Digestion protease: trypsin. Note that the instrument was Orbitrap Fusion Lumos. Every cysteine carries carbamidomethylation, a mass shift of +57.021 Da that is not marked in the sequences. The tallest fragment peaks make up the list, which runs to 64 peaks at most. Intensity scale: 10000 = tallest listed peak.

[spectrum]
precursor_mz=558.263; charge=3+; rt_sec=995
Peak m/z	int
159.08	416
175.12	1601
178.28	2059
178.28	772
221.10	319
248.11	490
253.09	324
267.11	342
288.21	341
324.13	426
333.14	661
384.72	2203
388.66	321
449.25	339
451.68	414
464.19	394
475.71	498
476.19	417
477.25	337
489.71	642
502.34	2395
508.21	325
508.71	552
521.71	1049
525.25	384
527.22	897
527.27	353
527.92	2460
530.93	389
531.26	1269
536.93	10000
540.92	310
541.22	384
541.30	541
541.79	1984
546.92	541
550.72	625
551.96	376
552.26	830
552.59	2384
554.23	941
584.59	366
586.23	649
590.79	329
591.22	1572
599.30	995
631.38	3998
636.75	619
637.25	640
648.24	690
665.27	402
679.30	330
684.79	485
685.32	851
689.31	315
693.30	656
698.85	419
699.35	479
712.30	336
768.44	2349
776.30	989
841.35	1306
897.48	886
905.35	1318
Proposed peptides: {"M[Oxidation]RGDDGQEHETLIR": 0.99}
Monoisotopic mass: 1671.7635 Da | Explained intensity: 68% | Measured neutral mass: 1671.767 Da | Residues the ladder does not order: M1-R2, G3-D4
Marked peaks:
- y1, 175.12
- internal EH, 267.11
- y2, 288.21
- y6^2+, 384.72
- b7^2+, 388.66
- y7^2+, 449.25
- b4, 476.19
- y4, 502.34
- b9^2+, 521.71
- b5-CH4SO, 527.22
- parent-CH4SO^3+, 536.93
- y9^2+, 541.79
- parent-H2O^3+, 552.26
- parent-NH3^3+, 552.59
- b10^2+, 586.23
- y10-NH3^2+, 590.79
- b5, 591.22
- y10^2+, 599.30
- y5, 631.38
- b11^2+, 636.75
- b11^2+ iso1, 637.25
- b6, 648.24
- y12^2+, 685.32
- b12^2+, 693.30
- b7-CH4SO, 712.30
- y6, 768.44
- b7, 776.30
- b8-CH4SO, 841.35
- y7, 897.48
- b8, 905.35